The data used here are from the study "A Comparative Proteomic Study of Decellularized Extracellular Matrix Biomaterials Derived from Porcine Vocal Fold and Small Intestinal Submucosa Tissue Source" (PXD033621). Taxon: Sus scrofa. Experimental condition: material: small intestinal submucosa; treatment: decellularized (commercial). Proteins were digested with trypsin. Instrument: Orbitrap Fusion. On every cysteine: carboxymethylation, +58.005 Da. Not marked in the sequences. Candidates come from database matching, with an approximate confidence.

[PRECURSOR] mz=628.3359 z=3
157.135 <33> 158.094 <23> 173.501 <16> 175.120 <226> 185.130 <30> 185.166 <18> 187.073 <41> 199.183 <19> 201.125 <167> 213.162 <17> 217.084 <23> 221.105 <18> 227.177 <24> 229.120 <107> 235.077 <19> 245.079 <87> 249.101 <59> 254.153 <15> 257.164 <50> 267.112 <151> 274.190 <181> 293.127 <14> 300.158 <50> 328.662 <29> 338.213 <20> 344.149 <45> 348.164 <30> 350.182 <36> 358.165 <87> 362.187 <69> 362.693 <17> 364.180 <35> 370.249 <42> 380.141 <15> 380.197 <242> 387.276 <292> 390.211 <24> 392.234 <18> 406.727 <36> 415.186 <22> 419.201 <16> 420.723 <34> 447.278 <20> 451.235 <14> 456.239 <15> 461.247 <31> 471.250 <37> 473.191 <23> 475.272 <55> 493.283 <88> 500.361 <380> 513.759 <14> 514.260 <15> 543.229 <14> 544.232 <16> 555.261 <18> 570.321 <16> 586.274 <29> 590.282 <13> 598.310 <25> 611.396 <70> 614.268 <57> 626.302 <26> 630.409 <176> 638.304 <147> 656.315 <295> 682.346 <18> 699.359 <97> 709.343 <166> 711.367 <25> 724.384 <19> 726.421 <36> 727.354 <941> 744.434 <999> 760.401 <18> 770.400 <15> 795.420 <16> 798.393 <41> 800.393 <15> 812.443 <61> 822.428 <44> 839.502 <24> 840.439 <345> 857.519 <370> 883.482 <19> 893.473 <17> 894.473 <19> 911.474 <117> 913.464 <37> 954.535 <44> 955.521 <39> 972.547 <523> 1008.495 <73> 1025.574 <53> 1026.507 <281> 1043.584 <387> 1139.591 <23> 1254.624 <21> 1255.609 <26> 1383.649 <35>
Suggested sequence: EHLLM[+31.9898]ALADLDELLVR
Conf.: good
Runners-up: -
Molecular formula: C82H139N21O27S
Calculated monoisotopic mass: 1881.9870 Da
Matched intensity: 90%
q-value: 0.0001
Peak identities: {"744.434": "y6", "727.354": "b6", "972.547": "y8", "1043.584": "y9", "500.361": "y4", "857.519": "y7", "840.439": "b7", "656.315": "b5", "387.276": "y3", "1026.507": "b9", "380.197": "b3", "175.120": "y1", "274.190": "y2", "201.125": "int DL-CO", "709.343": "b6-H2O", "267.112": "b2", "638.304": "b5-H2O", "911.474": "b8", "229.120": "int DL", "699.359": "a6", "493.283": "b4", "358.165": "int LDE", "245.079": "int DE", "1008.495": "b9-H2O", "611.396": "y5-H2O", "362.187": "b3-H2O", "812.443": "a7", "249.101": "b2-H2O", "475.272": "b4-H2O", "1025.574": "y9-H2O", "300.158": "int LAD", "257.164": "y2-NH3", "344.149": "int DLD", "822.428": "b7-H2O", "954.535": "y8-H2O", "370.249": "y3-NH3", "187.073": "int AD", "955.521": "y8-NH3", "471.250": "int LDEL", "726.421": "y6-H2O", "364.180": "b6++", "420.723": "b7++", "157.135": "int AL-CO", "461.247": "int LLM[+31.9898]A", "185.130": "int AL", "348.164": "int LM[+31.9898]A", "328.662": "b5++", "839.502": "y7-H2O", "390.211": "int LLM[+31.9898]", "227.177": "int LL", "1139.591": "b10", "473.191": "int DLDE", "158.094": "y1-NH3", "217.084": "int DE-CO", "415.186": "int ADLD", "1254.624": "b11", "883.482": "a8", "894.473": "b8-H2O isotope", "199.183": "int LL-CO", "235.077": "int M[+31.9898]A", "185.166": "int LV-CO", "893.473": "b8-H2O", "213.162": "int LV", "419.201": "int M[+31.9898]ALA", "570.321": "y10-NH3++", "456.239": "b8++", "514.260": "b9++ isotope", "513.759": "b9++"}